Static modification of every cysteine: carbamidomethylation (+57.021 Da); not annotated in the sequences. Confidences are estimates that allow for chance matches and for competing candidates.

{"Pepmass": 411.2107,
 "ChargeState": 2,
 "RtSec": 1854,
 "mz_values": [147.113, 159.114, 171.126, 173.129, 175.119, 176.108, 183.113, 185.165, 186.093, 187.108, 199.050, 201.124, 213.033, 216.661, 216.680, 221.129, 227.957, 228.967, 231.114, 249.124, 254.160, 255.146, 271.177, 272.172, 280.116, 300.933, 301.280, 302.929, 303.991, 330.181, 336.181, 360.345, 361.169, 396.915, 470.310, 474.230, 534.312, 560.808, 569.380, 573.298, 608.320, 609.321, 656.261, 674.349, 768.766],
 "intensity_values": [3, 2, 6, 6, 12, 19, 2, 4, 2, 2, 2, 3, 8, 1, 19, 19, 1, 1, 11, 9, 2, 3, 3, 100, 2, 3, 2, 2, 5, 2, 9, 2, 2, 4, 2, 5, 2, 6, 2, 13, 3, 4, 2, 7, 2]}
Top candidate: FTVSDPR
Confidence in the match: 99%
Modifications: none; Precursor error: -1.3 ppm; Cleavages seen: 5 of 6; Protein match: Cytochrome c oxidase subunit 6C (cox6c, Q6ZM23); Protein positions: 36-42; Organism: Danio rerio; Residues whose order the peaks leave open: S4-D5
Fragment matches:
159.114,int(VS-CO)
173.129,int(TV-CO)
175.119,y1
183.113,int(TV-H2O)
187.108,int(VS)
201.124,int(TV)
221.129,a2
231.114,b2-H2O
249.124,b2
254.160,y2-H2O
255.146,y2-NH3
272.172,y2
330.181,b3-H2O
474.230,y4
573.298,y5
674.349,y6

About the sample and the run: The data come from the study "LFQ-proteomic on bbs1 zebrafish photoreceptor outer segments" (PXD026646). The sample originates from Danio rerio. Recorded for this sample: material: photoreceptor outer segments (retina); genotype: wild type sibling; time: adult, 5 months; extract: sucrose gradient enriched outer segments. Enzyme: trypsin. Mass spectrometer Q Exactive HF, fragmentation HCD.